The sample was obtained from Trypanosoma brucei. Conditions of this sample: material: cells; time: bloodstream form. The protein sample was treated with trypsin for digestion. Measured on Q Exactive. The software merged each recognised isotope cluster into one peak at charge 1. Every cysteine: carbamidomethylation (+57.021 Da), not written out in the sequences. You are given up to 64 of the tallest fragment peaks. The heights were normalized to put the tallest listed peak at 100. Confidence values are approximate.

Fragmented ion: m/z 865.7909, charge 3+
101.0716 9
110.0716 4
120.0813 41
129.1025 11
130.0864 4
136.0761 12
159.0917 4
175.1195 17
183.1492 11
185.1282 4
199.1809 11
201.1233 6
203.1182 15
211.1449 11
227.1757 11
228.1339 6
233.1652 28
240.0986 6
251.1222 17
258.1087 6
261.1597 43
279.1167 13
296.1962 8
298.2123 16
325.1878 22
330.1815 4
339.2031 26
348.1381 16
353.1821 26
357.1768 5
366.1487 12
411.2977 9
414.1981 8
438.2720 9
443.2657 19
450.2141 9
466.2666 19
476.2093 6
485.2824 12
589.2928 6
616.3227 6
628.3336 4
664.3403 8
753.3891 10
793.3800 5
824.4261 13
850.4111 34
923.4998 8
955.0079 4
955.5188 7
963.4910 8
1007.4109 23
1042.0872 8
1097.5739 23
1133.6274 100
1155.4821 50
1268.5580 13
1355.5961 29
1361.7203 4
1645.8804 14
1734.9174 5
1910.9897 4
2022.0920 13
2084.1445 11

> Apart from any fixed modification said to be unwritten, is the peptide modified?
No modification to report.

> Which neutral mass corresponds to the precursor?
From (m/z − 1.00728) × 3 we get 2594.351 Da.

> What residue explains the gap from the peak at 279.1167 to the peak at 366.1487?
Gap: 87.0320 | Match: serine (S) | Residue mass: 87.0320

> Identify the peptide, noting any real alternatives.
FMSFPLQVGVQEVPIVAHMGPVGR
Match confidence: 0.99

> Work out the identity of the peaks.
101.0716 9 imm Q
110.0716 4 imm H
120.0813 41 imm F
129.1025 11 ?
130.0864 4 ?
136.0761 12 ?
159.0917 4 ?
175.1195 17 y1
183.1492 11 ?
185.1282 4 ?
199.1809 11 ?
201.1233 6 ?
203.1182 15 ?
211.1449 11 ?
227.1757 11 ?
228.1339 6 ?
233.1652 28 ?
240.0986 6 ?
251.1222 17 a2
258.1087 6 ?
261.1597 43 ?
279.1167 13 b2
296.1962 8 ?
298.2123 16 ?
325.1878 22 ?
330.1815 4 ?
339.2031 26 internal PLQ
348.1381 16 b3-H2O
353.1821 26 ?
357.1768 5 internal VQE
366.1487 12 b3
411.2977 9 ?
414.1981 8 internal GVQE
438.2720 9 internal PLQV
443.2657 19 ?
450.2141 9 ?
466.2666 19 ?
476.2093 6 ?
485.2824 12 y5
589.2928 6 ?
616.3227 6 y6
628.3336 4 ?
664.3403 8 ?
753.3891 10 y7
793.3800 5 ?
824.4261 13 y8
850.4111 34 ?
923.4998 8 y9
955.0079 4 ?
955.5188 7 ?
963.4910 8 ?
1007.4109 23 ?
1042.0872 8 y20 2+
1097.5739 23 ?
1133.6274 100 y11
1155.4821 50 ?
1268.5580 13 ?
1355.5961 29 ?
1361.7203 4 y13
1645.8804 14 y16
1734.9174 5 ?
1910.9897 4 ?
2022.0920 13 ?
2084.1445 11 ?

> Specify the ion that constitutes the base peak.
You are looking at y11 at m/z 1133.6274, which corresponds to the last 11 residues (PIVAHMGPVGR), charge 1+.

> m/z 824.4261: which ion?
The ion at m/z 824.4261 is y8, corresponding to the last 8 residues (AHMGPVGR), charge 1+.

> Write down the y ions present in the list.
y1, y5, y6, y7, y8, y9, y11, y13, y16 and y20.

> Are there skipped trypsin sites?
Missed cleavages: none.